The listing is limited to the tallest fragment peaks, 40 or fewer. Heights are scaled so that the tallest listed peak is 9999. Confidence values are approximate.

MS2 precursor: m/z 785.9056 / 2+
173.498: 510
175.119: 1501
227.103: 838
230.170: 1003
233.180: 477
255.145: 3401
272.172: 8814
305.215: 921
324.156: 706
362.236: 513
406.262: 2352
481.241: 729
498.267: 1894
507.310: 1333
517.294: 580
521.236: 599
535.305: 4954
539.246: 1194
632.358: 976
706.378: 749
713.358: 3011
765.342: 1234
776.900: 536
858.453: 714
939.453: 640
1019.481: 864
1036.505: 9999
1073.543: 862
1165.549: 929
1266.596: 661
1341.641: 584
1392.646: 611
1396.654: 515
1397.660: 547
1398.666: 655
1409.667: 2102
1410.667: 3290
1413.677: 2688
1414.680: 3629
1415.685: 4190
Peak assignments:
175.119  y1
227.103  int EP
255.145  y2-NH3
272.172  y2
305.215  whole tag
324.156  int EPP
406.262  b1
481.241  y4-NH3
498.267  y4
507.310  a2
517.294  b2-H2O
535.305  b2
539.246  int PPESQ
632.358  b3
713.358  y6
776.900  precursor-H2O^2
858.453  b5
939.453  y8
1019.481  y9-NH3
1036.505  y9
1073.543  b7
1165.549  y10
Rank 1: [TMTpro]-TEPPESQPEPR
Certainty: 99%
Runners-up: none
Modifications: a TMTpro tag on the N-terminus
Chemical formula: C61[13C]7H108N16[15N]2O24
Calculated monoisotopic mass: 1569.7959 Da
Mass error: +0.4 ppm
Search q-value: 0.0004
Taxon: Rattus norvegicus
Measured neutral mass: 1569.797 Da

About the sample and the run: Biological source: Rattus norvegicus. The sample: material: whole brain. Cleaved with trypsin. Fragmentation by HCD; spectra measured on Orbitrap Fusion.